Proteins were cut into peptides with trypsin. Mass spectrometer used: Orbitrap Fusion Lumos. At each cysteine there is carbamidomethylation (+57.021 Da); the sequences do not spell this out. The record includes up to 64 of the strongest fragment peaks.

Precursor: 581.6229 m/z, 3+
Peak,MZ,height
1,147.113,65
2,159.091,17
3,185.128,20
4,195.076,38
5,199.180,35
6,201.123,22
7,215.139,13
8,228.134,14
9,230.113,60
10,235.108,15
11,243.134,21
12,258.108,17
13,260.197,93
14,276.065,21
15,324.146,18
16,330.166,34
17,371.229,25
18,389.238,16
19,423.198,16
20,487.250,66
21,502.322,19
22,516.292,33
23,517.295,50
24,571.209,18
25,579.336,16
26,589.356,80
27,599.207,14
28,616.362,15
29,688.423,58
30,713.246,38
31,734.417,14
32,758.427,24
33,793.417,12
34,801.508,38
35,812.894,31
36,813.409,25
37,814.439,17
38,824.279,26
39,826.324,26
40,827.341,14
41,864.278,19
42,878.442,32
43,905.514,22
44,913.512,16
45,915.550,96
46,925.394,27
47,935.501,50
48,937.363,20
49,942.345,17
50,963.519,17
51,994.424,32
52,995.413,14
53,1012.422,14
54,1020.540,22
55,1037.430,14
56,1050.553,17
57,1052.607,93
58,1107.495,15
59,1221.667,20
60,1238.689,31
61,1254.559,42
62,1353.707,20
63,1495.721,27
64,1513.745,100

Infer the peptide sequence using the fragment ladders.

The precursor has m/z 581.6229 and charge 3+, which gives a neutral mass of 1741.847 Da.

y series, read from the C-terminus, starting from water plus a proton (19.018):
y1 147.113: +128.095 = K
y2 260.197: +113.084 = L/I
y3 389.238: +129.041 = E
y4 502.322: +113.084 = L/I
y5 589.356: +87.034 = S
y6 688.423: +99.067 = V
y7 801.508: +113.085 = L/I
y8 915.550: +114.042 = N
y9 1052.607: +137.057 = H
y10 1238.689: +186.082 = W
y11 1353.707: +115.018 = D
y12 1513.745: +160.038 = C(+57.02)
Taking the last y ion from MH+ leaves 229.11 = a gap (could be Q + T, in either order)

b-ion ladder, read starting at the N-terminus, from a single proton (1.007):
b2 230.113: +229.106 = a gap (could be Q + T, in either order)
b? 942.345: +712.232 = residues left unassigned

Putting the steps together: (229.106 Da)CDWHNLVSLELK. This is not a full sequence. Each L may be isoleucine.

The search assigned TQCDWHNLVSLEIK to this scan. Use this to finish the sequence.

229.106 Da is TQ, whose residues add up to 229.106.
The whole peptide comes to 1741.846 Da, against 1741.847 measured.

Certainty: confident
Peak annotations:
147.113 y_1
159.091 immonium W
201.123 SL internal
215.139 LE-CO internal
228.134 NL internal
230.113 b_2
243.134 LE internal
260.197 y_2
276.065 CD internal
324.146 WH internal
330.166 SLE internal
371.229 y_3-H2O
389.238 y_3
502.322 y_4
589.356 y_5
599.207 CDWH internal
688.423 y_6
801.508 y_7
812.894 y_13-NH3++
915.550 y_8
942.345 b_7
1037.430 b_8-H2O
1052.607 y_9
1221.667 y_10-NH3
1238.689 y_10
1353.707 y_11
1495.721 y_12-H2O
1513.745 y_12